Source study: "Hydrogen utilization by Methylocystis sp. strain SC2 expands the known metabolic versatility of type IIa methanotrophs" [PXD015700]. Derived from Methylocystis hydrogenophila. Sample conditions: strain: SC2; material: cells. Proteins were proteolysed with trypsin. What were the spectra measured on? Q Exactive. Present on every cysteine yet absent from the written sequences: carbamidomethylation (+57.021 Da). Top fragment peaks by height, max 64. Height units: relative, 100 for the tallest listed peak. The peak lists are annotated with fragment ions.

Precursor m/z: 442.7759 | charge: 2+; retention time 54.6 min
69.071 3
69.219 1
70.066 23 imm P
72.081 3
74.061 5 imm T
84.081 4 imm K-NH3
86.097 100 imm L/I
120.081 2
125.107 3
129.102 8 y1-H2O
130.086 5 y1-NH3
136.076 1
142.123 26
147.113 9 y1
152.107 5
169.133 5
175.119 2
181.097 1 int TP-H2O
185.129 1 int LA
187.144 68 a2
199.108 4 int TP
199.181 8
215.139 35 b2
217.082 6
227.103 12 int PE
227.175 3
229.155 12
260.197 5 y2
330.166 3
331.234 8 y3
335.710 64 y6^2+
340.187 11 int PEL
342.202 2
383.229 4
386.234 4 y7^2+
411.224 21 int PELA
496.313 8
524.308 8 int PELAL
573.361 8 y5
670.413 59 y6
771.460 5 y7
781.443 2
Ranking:
- ITPELALK | 99%
Modified residues: none
Formula: C41H73N9O12
Monoisotopic mass: 883.5379 Da
Mass error: -0.7 ppm
Explained intensity: 83%
Backbone bonds with an ion: 6 of 7
Neutral mass: 883.537 Da